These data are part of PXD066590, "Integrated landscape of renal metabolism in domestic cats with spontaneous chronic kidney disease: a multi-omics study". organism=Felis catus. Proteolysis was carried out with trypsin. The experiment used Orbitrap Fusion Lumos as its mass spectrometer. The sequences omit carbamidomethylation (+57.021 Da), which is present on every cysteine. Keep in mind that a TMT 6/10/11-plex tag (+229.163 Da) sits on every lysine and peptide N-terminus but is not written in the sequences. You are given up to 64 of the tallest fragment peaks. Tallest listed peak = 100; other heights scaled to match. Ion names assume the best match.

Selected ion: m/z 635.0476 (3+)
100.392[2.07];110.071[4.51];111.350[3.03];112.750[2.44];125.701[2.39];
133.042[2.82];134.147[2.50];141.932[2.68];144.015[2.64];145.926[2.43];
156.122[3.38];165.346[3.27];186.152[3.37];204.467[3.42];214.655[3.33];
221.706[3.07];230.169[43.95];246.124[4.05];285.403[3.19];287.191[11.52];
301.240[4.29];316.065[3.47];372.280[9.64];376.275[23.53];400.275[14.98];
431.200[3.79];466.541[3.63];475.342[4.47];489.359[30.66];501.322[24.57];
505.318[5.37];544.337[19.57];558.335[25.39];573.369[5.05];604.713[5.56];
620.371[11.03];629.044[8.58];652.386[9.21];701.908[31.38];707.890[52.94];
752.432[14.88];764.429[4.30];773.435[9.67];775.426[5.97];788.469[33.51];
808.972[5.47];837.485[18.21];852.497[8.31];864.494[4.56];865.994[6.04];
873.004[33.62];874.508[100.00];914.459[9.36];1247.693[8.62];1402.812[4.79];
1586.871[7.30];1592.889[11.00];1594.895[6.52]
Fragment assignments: 376.28 [y(1)+], 489.36 [y(2)+], 788.47 [y(5)+], 573.37 [y(6)++], 1402.81 [y(8)+], 701.91 [y(8)++], 752.43 [y(9)++], 808.97 [y(10)++], 287.19 [b(1)+], 400.28 [b(2)+], 501.32 [b(3)+], 558.34 [b(6)++], 707.89 [b(9)++], 764.43 [b(10)++], 372.28 [a(2)+], 629.04 [precursor-H2O+++], 914.46 [int PCKPSD], 133.04 [Imm-C(cam)], 230.17 [tag ion]
Proposed sequence: GITPCKPSDIK - confident, 99%
Explained intensity: 51%
Source protein: Dihydroxyacetone phosphate acyltransferase (GNPAT, A0ABI7XL19)